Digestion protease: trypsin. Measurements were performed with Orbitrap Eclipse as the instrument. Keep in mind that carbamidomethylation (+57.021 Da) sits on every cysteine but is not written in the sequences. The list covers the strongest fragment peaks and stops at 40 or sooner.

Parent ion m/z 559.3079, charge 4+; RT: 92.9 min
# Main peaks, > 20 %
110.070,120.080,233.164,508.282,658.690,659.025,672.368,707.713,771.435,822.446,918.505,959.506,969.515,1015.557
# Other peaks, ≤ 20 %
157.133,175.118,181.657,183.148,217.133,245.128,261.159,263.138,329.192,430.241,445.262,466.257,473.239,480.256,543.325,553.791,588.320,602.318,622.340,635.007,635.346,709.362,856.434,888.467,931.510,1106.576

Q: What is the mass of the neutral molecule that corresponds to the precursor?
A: Computed: 2233.202 Da. Method: (m/z − 1.00728) × 4.

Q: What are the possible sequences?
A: LFAGPRPTELHPFVELTGPR
Assignment confidence: good
Close rivals: none close

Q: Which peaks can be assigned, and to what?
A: y9 = 1015.557 | y18(3+)+i = 659.025 | a2 = 233.164 | y18(3+) = 658.690 | y9(2+) = 508.282 | imm(F) = 120.080 | y7 = 771.435 | y19(3+) = 707.713 | imm(H) = 110.070 | y8 = 918.505 | b9 = 969.515 | y6 = 672.368 | int PF-28 = 217.133 | y5 = 543.325 | y4 = 430.241 | int PF = 245.128 | y17(3+)+i = 635.346 | b2 = 261.159 | y17(3+) = 635.007 | y3 = 329.192 | y1 = 175.118 | int PFVE = 473.239